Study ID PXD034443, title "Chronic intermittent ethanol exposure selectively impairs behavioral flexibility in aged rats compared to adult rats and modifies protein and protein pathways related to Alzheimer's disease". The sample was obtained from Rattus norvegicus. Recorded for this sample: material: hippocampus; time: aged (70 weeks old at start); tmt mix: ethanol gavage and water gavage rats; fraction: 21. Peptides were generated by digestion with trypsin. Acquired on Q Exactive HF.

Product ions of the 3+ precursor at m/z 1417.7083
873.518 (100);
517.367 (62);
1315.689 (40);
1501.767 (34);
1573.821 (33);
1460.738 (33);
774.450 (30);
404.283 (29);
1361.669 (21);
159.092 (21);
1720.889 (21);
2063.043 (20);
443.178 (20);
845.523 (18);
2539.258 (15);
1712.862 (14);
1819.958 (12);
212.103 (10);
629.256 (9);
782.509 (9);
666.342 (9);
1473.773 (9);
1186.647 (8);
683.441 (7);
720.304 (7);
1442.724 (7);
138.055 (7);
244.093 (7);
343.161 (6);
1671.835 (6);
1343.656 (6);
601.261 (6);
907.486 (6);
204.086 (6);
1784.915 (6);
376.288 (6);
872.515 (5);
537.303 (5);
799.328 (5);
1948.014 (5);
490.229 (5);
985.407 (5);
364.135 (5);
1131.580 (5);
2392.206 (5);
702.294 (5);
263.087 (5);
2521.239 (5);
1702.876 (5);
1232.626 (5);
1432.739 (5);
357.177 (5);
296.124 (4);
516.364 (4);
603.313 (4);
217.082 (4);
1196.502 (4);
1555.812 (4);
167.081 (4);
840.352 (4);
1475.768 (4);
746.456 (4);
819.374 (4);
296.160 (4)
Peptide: [TMTpro]-VLPC[Carbamidomethyl]VPSEEWPNPPTLQEAGLSHTEVLFVQDLTDE (confidence 90%)
Modified residues: a TMTpro tag on the N-terminus and carbamidomethylation on C4; Chemical formula: C184[13C]7H293N43[15N]2O62S; Share of listed intensity explained: 64%; Cleavages seen: 12 of 34; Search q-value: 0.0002
Peak assignments: 159.092 is imm. W | 212.103 is internal-PN | 217.082 is internal-SE | 244.093 is internal-QD | 263.087 is y2+ | 296.160 is internal-PPT | 343.161 is internal-VQD | 357.177 is internal-QDL | 364.135 is y3+ | 376.288 is a1+ | 404.283 is b1+ | 443.178 is internal-PSEE | 490.229 is internal-FVQD | 517.367 is b2+ | 537.303 is internal-PPTLQ | 629.256 is internal-PSEEW | 666.342 is internal-PPTLQE | 702.294 is y6-H2O+ | 720.304 is y6+ | 746.456 is a4+ | 774.450 is b4+ | 819.374 is y7+ | 845.523 is a5+ | 873.518 is b5+ | 1186.647 is b8+ | 1315.689 is b9+ | 1473.773 is a10+ | 1501.767 is b10+ | 1712.862 is b12+ | 2521.239 is y23-H2O+ | 2539.258 is y23+